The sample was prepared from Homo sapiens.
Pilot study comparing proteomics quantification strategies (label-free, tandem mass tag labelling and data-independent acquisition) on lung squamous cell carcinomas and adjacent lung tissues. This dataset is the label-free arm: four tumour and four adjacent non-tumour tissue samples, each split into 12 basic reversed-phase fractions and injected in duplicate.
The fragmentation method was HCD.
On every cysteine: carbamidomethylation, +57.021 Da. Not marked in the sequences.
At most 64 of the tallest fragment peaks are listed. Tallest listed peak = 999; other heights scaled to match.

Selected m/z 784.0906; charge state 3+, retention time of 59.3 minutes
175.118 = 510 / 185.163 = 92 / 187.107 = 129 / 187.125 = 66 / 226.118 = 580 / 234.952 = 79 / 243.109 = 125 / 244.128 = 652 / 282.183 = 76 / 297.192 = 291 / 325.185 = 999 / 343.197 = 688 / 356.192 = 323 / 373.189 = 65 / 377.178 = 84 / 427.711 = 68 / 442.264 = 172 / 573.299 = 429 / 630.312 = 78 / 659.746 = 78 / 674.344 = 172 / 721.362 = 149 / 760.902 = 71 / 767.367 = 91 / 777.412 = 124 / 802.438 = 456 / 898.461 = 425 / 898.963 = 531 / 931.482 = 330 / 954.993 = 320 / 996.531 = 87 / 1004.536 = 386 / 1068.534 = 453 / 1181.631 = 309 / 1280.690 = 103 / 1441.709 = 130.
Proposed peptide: (+43.01)-LSVVLNQLCVLHEKTPVSDR
Reliability: near certain, 99%
Not ruled out: none found
Mods: carbamylation on the N-terminus | Formula: C101H172N30O32S | Monoisotopic mass: 2349.2475 Da | Protein: Albumin (ALB, P02768) | Position in protein: 477-496 | Precursor neutral mass: 2349.250 Da
Matched peaks: 325.185: b3-H2O, 343.197: b3, 244.128: b2, 226.118: b2-H2O, 898.963: y15 2+ isotope, 175.118: y1, 802.438: y7, 1068.534: y9, 573.299: y5, 898.461: y15 2+, 1004.536: y17 2+, 931.482: y8, 356.192: internal LNQ, 954.993: y16 2+, 1181.631: y10, 674.344: y6, 442.264: b4, 187.107: internal SV, 243.109: internal NQ, 777.412: y13 2+, 1280.690: y11, 377.178: y3, 373.189: internal LCV